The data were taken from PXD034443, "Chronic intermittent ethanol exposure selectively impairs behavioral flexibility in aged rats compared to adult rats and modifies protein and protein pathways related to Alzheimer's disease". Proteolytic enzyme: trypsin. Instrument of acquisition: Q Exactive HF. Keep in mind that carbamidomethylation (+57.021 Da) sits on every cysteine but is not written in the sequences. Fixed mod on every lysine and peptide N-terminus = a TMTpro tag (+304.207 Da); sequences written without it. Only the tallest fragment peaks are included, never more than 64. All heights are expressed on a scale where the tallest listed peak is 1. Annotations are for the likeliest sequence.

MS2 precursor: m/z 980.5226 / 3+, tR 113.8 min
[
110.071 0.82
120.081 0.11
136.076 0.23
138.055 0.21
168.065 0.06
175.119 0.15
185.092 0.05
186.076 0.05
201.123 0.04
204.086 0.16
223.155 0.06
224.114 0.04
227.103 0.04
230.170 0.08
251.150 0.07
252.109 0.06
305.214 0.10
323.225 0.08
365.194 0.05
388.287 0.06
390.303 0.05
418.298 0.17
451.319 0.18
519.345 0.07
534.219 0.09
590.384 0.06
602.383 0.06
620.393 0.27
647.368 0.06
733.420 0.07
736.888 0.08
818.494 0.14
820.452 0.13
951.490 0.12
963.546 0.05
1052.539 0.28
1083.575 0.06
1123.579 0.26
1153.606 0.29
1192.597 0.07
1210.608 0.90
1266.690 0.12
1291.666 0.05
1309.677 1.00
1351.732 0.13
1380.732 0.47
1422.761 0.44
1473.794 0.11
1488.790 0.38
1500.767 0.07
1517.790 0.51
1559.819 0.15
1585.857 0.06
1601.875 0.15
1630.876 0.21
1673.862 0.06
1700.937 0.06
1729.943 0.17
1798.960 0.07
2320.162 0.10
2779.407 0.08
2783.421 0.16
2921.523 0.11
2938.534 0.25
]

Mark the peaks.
{"imm(H)": 110.071, "imm(Y)": 136.076, "y1+": 175.119, "int(VT)": 201.123, "int(HL-CO)": 223.155, "int(NH-CO)": 224.114, "int(HL)": 251.150, "int(NH)": 252.109, "tag ion": 305.214, "int(LNH)": 365.194, "a1+": 390.303, "b1+": 418.298, "b2+": 519.345, "int(PTYGD)": 534.219, "b3-H2O+": 602.383, "b3+": 620.393, "y7+": 733.420, "b5+": 818.494, "y8+": 820.452, "y9+": 951.490, "b6-H2O+": 963.546, "y10+": 1052.539, "y11+": 1123.579, "b8+": 1153.606, "y12-H2O+": 1192.597, "y12+": 1210.608, "b9+": 1266.690, "y13-H2O+": 1291.666, "y13+": 1309.677, "b10+": 1380.732, "y14+": 1422.761, "b11-NH3+": 1500.767, "b11+": 1517.790, "y15+": 1559.819, "b12+": 1630.876, "y16+": 1673.862, "b13+": 1729.943, "b14-H2O+": 1798.960, "y22+": 2320.162}

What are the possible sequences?
LTTPTYGDLNHLVSATMSGVTTSLR, 0.99

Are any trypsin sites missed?
Count: 0.

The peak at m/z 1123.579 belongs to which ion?
m/z 1123.579 is identified as y11+, representing the last 11 residues (ATMSGVTTSLR), charge 1+.